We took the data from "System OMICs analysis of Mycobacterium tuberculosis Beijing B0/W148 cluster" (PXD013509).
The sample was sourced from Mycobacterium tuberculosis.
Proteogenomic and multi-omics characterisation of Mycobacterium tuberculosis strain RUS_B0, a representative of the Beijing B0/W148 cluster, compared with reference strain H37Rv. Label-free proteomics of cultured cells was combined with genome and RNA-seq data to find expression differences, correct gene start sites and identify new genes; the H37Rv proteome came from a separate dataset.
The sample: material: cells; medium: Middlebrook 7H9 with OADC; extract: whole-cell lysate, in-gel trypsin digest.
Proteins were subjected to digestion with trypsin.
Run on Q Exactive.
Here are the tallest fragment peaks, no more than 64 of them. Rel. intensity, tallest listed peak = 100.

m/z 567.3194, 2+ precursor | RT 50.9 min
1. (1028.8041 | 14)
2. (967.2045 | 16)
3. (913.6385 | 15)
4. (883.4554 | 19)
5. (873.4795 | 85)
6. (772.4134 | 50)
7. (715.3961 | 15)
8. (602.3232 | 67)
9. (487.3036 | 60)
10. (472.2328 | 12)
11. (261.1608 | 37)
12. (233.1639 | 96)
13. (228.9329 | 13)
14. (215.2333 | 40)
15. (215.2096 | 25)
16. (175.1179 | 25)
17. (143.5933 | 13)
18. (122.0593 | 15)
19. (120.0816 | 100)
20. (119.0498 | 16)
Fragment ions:
m/z 120.0816: imm. F
m/z 233.1639: a2
m/z 873.4795: y9
m/z 602.3232: y6
m/z 487.3036: y5
m/z 261.1608: b2
m/z 175.1179: y1
m/z 715.3961: y7
Best match: LFTGIDALAGR, secure
Mods: none
Chemical formula: C51H84N14O15
Calculated mass: 1132.6241 Da
Matched intensity: 66%
Organism: Mycobacterium tuberculosis